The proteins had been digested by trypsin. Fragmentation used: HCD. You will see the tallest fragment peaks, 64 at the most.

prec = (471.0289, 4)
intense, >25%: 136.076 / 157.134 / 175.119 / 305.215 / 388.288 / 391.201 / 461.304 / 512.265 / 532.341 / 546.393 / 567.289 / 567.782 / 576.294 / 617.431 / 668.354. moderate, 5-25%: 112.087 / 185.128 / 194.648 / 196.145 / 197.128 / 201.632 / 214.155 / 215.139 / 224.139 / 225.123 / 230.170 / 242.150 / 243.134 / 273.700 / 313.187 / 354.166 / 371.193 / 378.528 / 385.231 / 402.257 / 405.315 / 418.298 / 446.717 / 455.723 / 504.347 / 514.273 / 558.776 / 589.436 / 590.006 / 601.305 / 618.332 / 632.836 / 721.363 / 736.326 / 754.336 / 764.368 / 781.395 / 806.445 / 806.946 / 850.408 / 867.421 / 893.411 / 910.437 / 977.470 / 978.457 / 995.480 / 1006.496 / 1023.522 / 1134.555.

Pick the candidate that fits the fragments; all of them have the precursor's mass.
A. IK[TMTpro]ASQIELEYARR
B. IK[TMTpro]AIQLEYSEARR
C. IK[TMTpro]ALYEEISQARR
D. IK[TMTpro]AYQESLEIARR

The answer is IK[TMTpro]AIQLEYSEARR, option B. Matched b and y ions stand at 9 for A, 17 for B, 10 for C and 9 for D.

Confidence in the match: 0.99
Marked peaks: 175.119: y1+, 402.257: y3+, 201.632: y3++, 618.332: y5+, 781.395: y6+, 391.201: y6++, 910.437: y7+, 455.723: y7++, 1023.522: y8+, 512.265: y8++, 576.294: y9++, 632.836: y10++, 668.354: y11++, 590.006: y12+++, 546.393: b2+, 273.700: b2++, 617.431: b3+, 385.231: y3-NH3+, 514.273: y4-NH3+, 601.305: y5-NH3+, 764.368: y6-NH3+, 893.411: y7-NH3+, 446.717: y7-H2O++, 1006.496: y8-NH3+, 1134.555: y9-NH3+, 567.289: y9-H2O++, 567.782: y9-NH3++, 589.436: a3+, 157.134: internal AI-CO, 185.128: internal AI, 214.155: internal IQ-CO, 215.139: internal LE-CO, 225.123: internal LE-H2O, 242.150: internal IQ, 243.134: internal LE, 313.187: internal AIQ, 371.193: internal QLE, 504.347: internal K[TMTpro]A, 112.087: imm. R-NH3, 136.076: imm. Y, 305.215: intact tag